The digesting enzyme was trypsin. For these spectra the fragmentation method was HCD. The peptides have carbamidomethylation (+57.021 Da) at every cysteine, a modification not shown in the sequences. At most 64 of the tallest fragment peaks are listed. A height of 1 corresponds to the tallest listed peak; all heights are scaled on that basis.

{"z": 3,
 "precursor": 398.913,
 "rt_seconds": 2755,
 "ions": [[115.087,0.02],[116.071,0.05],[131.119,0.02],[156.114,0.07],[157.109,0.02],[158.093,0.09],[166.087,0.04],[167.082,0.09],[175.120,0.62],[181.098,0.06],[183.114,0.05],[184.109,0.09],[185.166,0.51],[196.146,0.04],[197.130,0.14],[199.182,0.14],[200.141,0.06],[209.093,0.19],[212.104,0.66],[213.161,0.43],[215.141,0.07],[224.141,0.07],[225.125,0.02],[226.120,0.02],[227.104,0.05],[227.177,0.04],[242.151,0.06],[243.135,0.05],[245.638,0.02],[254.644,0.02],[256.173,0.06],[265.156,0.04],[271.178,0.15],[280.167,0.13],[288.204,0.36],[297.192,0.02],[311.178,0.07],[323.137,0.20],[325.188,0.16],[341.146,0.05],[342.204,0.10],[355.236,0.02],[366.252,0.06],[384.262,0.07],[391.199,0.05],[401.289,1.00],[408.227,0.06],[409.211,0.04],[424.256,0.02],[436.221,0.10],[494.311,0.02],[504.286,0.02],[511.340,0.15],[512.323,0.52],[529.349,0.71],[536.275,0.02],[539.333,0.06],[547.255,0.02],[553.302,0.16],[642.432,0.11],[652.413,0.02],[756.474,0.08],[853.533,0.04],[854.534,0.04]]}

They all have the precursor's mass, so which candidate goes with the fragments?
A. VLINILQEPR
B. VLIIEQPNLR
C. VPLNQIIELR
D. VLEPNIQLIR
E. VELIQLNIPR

Which one? D, VLEPNIQLIR.

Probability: 0.99
Fragment assignments:
175.120	y1
288.204	y2
401.289	y3
529.349	y4
642.432	y5
756.474	y6
853.533	y7
213.161	b2
342.204	b3
553.302	b5
157.109	y1-18
158.093	y1-17
271.178	y2-17
384.262	y3-17
511.340	y4-18
512.323	y4-17
536.275	b5-17
185.166	a2
184.109	int PN-28
199.182	int LI-28
209.093	int EP-18
212.104	int PN
215.141	int LE-28
225.125	int LE-18
227.104	int EP
227.177	int LI
242.151	int IQ
243.135	int LE
323.137	int EPN-18
325.188	int PNI
341.146	int EPN
355.236	int IQL
854.534	y7 iso1